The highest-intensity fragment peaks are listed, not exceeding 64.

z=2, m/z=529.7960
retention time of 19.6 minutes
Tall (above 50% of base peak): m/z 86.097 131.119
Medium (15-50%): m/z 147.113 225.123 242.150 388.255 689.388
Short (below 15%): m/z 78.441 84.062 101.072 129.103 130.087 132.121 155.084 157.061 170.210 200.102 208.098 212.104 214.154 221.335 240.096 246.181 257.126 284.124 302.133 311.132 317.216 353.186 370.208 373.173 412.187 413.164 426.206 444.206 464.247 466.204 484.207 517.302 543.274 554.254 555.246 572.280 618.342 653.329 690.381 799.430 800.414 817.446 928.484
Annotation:
* 147.113 = y1
* 246.181 = y2
* 317.216 = y3
* 388.255 = y4
* 517.302 = y5
* 618.342 = y6
* 689.388 = y7
* 817.446 = y8
* 242.150 = b2
* 370.208 = b3
* 129.103 = y1-H2O
* 130.087 = y1-NH3
* 799.430 = y8-H2O
* 800.414 = y8-NH3
* 928.484 = y9-NH3
* 464.247 = y9-H2O++
* 225.123 = b2-NH3
* 353.186 = b3-NH3
* 653.329 = b6-H2O
* 214.154 = a2
* 200.102 = int QA
* 257.126 = int QQ
* 284.124 = int ATE-H2O
* 302.133 = int ATE
* 373.173 = int ATEA
* 86.097 = imm(L/I)
* 101.072 = imm(Q)
Interpretation: LQQATEAAVK
Certainty: 0.99
Formula: C45H79N13O16
Matched intensity: 68%
Observed mass: 1057.577 Da
Order taken from the database: L1-Q2

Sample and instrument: Taxon: Streptococcus pneumoniae TIGR4. Conditions of this sample: strain: TIGR4; material: purified 70S ribosome; extract: in-gel trypsin digest, three gel slices. Peptides were generated by digestion with trypsin. Note that the instrument was Q Exactive HF.